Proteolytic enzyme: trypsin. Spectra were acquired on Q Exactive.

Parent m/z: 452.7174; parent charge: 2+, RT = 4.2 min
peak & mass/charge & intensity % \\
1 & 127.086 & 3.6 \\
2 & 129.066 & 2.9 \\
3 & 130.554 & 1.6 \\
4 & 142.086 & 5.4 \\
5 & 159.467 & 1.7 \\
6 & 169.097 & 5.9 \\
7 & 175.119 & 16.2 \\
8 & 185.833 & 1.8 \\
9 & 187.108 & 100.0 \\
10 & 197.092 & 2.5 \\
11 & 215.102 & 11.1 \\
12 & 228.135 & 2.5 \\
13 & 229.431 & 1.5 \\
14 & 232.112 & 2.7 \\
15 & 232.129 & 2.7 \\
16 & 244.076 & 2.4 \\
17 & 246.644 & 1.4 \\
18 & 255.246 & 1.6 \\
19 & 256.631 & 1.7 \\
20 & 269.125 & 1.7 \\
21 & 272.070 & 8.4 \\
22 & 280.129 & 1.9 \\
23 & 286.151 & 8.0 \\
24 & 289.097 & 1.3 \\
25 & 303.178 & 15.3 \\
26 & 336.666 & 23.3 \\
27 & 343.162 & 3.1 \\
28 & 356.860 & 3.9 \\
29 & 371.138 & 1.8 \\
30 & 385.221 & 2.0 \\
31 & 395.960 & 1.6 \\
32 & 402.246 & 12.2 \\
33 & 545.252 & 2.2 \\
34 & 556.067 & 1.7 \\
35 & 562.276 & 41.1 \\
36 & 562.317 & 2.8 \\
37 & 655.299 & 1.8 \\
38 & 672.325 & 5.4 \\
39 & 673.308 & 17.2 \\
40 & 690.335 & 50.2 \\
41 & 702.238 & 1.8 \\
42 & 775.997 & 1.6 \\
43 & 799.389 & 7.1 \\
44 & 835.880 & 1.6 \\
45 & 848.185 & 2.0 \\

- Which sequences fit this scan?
  1. DVQC(+57.02)VQR (prob. 0.99)

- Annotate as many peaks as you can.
  * 175.12 = y1+
* 303.18 = y2+
* 402.25 = y3+
* 562.28 = y4+
* 690.34 = y5+
* 215.10 = b2+
* 343.16 = b3+
* 286.15 = y2-NH3+
* 385.22 = y3-NH3+
* 545.25 = y4-NH3+
* 673.31 = y5-NH3+
* 197.09 = b2-H2O+
* 187.11 = a2+
* 228.14 = internal VQ
* 289.10 = internal QC(+57.02)

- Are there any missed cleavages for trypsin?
  No missed cleavages.

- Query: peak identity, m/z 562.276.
  m/z 562.276 = y4+; the last 4 residues (CVQR), charge 1+.

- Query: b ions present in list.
  b2 and b3.

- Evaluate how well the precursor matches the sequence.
  We calculate m/z 452.7189, so the error is -3.3 ppm.